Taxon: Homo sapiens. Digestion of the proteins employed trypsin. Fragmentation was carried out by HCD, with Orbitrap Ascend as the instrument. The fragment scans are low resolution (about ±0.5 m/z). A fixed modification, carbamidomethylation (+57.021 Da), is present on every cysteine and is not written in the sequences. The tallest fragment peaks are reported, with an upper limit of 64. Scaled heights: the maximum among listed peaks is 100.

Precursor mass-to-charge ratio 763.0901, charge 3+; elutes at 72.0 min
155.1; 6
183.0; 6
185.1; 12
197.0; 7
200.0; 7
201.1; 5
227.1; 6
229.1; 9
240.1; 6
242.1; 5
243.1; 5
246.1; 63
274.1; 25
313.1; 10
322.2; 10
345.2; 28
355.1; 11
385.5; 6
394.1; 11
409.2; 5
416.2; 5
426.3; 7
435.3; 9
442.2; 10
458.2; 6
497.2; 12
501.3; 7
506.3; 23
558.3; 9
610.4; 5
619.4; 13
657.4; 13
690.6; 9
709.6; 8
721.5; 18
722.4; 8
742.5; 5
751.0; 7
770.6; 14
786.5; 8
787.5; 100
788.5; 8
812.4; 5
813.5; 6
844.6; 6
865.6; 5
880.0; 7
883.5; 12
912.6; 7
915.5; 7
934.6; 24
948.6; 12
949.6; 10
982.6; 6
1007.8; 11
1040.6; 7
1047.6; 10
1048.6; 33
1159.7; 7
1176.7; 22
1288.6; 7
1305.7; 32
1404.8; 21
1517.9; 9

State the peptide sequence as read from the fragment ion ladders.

The 3+ precursor ion, m/z 763.0901, has neutral mass 2286.248 Da.

Stepping through the y ions from the C-terminus, beginning from water plus a proton (19.018):
y ion 185.1: +166.1 = residues left unassigned
y ion 322.2: +137.1 = H
y ion 435.3: +113.1 = L/I
y ion 506.3: +71.0 = A
y ion 619.4: +113.1 = L/I
y ion 690.6: +71.2 = A
y ion 787.5: +96.9 = P
y ion 934.6: +147.1 = F
y ion 1048.6: +114.0 = N
y ion 1176.7: +128.1 = K/Q
y ion 1305.7: +129.0 = E
y ion 1404.8: +99.1 = V
y ion 1517.9: +113.1 = L/I
Gap from the last y ion to MH+: 769.4 = residues left unassigned

b series from the N-terminal end, starting value H+ (1.007):
b2 274.1: +273.1 = tentatively C(+57.02) + L/I, or S + W, order unknown
b3 345.2: +71.1 = A
b4 458.2: +113.0 = L/I
b6 657.4: +199.2 = tentatively A + K/Q, order unknown
b8 883.5: +226.1 = tentatively E + P, or L/I + L/I, order unknown
b9 982.6: +99.1 = V

Between the cleavages of b 657.4 and y 1517.9, by the precursor mass: 113.0 = L/I

These singly charged ions give only part of the sequence: [gap 273.1]AL[gap 199.2]LLVE(K/Q)NFPALALH[gap 166.1]. Any L could be I.

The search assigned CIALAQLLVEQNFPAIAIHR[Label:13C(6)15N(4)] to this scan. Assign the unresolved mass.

- C[Carbamidomethyl]I: calculated 273.115, observed 273.1
- AQ: calculated 199.096, observed 199.2
- R[Label:13C(6)15N(4)]: calculated 166.109, observed 166.1
Peptide mass: 2286.255 Da (calculated).

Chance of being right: 0.99
Assignments: 185.1 y1+; 322.2 y2+; 435.3 y3+; 506.3 y4+; 619.4 y5+; 690.6 y6+; 787.5 y7+; 934.6 y8+; 1048.6 y9+; 1176.7 y10+; 1305.7 y11+; 1404.8 y12+; 1517.9 y13+; 880.0 y15++; 915.5 y16++; 1007.8 y18++; 274.1 b2+; 345.2 b3+; 458.2 b4+; 657.4 b6+; 883.5 b8+; 982.6 b9+; 1159.7 y10-NH3+; 865.6 b8-H2O+; 246.1 a2+; 770.6 b7+ or y7-NH3+; 788.5 y7+ 13C